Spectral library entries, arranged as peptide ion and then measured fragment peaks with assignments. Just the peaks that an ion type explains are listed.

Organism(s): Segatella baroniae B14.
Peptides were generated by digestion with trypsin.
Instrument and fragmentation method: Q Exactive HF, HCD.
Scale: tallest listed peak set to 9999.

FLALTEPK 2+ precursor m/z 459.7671
- (70.066 | 365) = imm P
- (84.045 | 174) = imm E-H2O
- (84.081 | 557) = imm K-NH3
- (86.097 | 3757) = imm L/I
- (102.055 | 360) = imm E
- (120.081 | 9999) = imm F
- (129.102 | 1030) = y1-H2O
- (130.086 | 191) = y1-NH3
- (147.113 | 601) = y1
- (157.133 | 451) = int. LA-CO
- (185.128 | 560) = int. LA
- (213.086 | 137) = int. TE-H2O
- (226.155 | 720) = y2-H2O
- (231.098 | 231) = int. TE
- (233.164 | 6987) = a2
- (244.165 | 5532) = y2
- (261.159 | 2063) = b2
- (268.165 | 375) = int. ALT-H2O
- (286.176 | 374) = int. ALT
- (332.196 | 471) = b3
- (355.197 | 810) = y3-H2O
- (373.209 | 237) = y3
- (415.220 | 222) = int. ALTE
- (474.255 | 945) = y4
- (587.339 | 984) = y5
- (640.365 | 204) = y6-H2O
- (658.376 | 4592) = y6
- (771.460 | 482) = y7
Certainty: 99%

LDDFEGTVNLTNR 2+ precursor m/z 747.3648
- (120.081 | 1936) = imm F
- (175.119 | 722) = y1
- (201.123 | 1144) = a2
- (229.118 | 1747) = b2
- (231.061 | 322) = int. DD
- (235.107 | 1932) = int. DF-CO
- (249.123 | 362) = int. FE-CO
- (263.102 | 871) = int. DF
- (277.117 | 954) = int. FE
- (289.161 | 651) = y2
- (334.139 | 245) = int. FEG
- (344.144 | 5288) = b3
- (378.129 | 688) = int. DDF
- (390.209 | 1832) = y3
- (392.144 | 507) = int. DFE
- (463.218 | 1393) = a4
- (491.212 | 382) = b4
- (503.293 | 1079) = y4
- (507.171 | 542) = int. DDFE
- (600.309 | 384) = y5-NH3
- (617.336 | 3608) = y5
- (620.255 | 289) = b5
- (716.404 | 2749) = y6
- (817.451 | 1805) = y7
- (856.461 | 785) = y8-H2O
- (857.454 | 644) = y8-NH3
- (874.473 | 9999) = y8
- (985.504 | 1006) = y9-H2O
- (1003.515 | 5029) = y9
- (1150.584 | 1484) = y10
- (1265.611 | 1371) = y11
- (1380.637 | 737) = y12
Certainty: 99%

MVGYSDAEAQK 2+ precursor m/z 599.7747
- (84.081 | 299) = imm K-NH3
- (104.053 | 2257) = imm M
- (129.102 | 670) = y1-H2O
- (130.087 | 212) = y1-NH3
- (136.076 | 828) = imm Y
- (147.113 | 442) = y1
- (193.097 | 607) = int. GY-CO
- (200.103 | 159) = int. AQ
- (201.087 | 179) = int. AE
- (203.121 | 9999) = a2
- (221.093 | 178) = int. GY
- (231.116 | 2184) = b2
- (257.161 | 287) = y2-H2O
- (258.145 | 440) = y2-NH3
- (275.171 | 503) = y2
- (288.137 | 1238) = b3
- (346.208 | 1306) = y3
- (403.146 | 213) = int. SDAE
- (475.253 | 539) = y4
- (546.289 | 1017) = y5
- (661.315 | 714) = y6
- (748.348 | 2362) = y7
- (911.410 | 666) = y8
- (950.425 | 244) = y9-H2O
- (951.412 | 212) = y9-NH3
- (968.432 | 5961) = y9
- (1067.500 | 653) = y10
Certainty: 99%

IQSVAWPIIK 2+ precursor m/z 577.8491
- (84.081 | 503) = imm K-NH3
- (86.097 | 9999) = imm L/I
- (129.102 | 718) = y1-H2O
- (130.086 | 385) = y1-NH3
- (147.113 | 854) = y1
- (159.091 | 1517) = imm W
- (183.149 | 657) = int. PI-CO
- (211.144 | 1003) = int. PI
- (225.123 | 1582) = b2-NH3
- (242.150 | 2634) = b2
- (260.197 | 1095) = y2
- (311.171 | 778) = b3-H2O
- (324.228 | 798) = int. PII
- (329.181 | 626) = b3
- (444.224 | 399) = int. SVAW
- (470.333 | 6171) = y4
- (512.301 | 1194) = y9-H2O^2
- (656.412 | 1274) = y5
- (727.450 | 1606) = y6
- (826.519 | 751) = y7
- (913.550 | 3957) = y8
- (1024.584 | 523) = y9-NH3
Certainty: 99%